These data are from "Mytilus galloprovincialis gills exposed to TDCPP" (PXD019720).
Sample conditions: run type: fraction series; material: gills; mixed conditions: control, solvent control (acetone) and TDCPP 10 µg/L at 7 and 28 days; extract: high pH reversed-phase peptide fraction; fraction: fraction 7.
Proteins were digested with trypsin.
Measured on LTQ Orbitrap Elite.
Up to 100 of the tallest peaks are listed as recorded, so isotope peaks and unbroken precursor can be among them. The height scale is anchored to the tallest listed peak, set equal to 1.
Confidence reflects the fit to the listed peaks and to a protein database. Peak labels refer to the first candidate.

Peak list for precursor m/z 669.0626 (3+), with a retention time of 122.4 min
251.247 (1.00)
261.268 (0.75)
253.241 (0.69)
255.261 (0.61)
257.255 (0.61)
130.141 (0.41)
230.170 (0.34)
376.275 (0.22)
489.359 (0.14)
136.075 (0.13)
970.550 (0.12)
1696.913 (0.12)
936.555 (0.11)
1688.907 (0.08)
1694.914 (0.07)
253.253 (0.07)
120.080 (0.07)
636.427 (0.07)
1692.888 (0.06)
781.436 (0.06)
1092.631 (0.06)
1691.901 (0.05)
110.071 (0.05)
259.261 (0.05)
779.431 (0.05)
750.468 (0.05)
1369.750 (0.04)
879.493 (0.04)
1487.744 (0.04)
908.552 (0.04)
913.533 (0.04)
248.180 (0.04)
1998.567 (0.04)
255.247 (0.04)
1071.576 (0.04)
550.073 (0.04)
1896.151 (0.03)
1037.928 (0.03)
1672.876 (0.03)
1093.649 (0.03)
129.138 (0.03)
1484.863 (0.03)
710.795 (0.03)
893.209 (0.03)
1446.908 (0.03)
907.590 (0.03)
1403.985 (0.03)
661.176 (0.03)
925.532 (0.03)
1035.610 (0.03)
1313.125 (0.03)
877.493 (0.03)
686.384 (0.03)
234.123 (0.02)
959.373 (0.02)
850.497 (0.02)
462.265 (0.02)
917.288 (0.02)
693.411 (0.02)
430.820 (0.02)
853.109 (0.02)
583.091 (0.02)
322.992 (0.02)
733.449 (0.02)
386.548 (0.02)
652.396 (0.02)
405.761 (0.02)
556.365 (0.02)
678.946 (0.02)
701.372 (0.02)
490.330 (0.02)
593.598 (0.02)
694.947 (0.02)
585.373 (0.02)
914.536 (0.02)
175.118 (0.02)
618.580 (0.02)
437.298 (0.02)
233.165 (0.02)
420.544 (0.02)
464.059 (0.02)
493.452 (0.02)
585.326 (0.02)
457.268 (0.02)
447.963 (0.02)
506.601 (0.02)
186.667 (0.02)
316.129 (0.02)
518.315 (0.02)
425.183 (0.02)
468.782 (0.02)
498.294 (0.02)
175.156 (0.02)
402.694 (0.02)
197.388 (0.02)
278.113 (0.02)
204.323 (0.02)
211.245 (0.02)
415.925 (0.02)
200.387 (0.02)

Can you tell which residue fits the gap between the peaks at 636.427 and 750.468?
The residue matching the gap of 114.041 is asparagine (N), residue mass 114.043.

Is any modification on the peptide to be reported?
Yes, this peptide carries a TMT 6/10/11-plex tag on the N-terminus, a TMT 6/10/11-plex tag on K2 and a TMT 6/10/11-plex tag on K11.

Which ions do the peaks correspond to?
130.141 is reporter | 230.170 is whole tag | 376.275 is y1 | 489.359 is y2 | 136.075 is imm Y | 970.550 is y6 | 936.555 is b4 | 120.080 is imm F | 636.427 is y3 | 750.468 is y4 | 1369.750 is b8 | 913.533 is y5 | 129.138 is reporter | 733.449 is y4-NH3 | 914.536 is y5 M+1 | 457.268 is y5^2 | 518.315 is b5^2 | 468.782 is b4^2

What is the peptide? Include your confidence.
#1 (tmt)-GK(tmt)YEVGYNFIK(tmt) | 0.99

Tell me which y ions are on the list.
y1, y2, y3, y4, y5 and y6.

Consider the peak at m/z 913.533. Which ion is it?
The identity of the m/z 913.533 peak is y5: the last 5 residues (YNFIK), charge 1+.

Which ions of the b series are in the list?
b4, b5 and b8.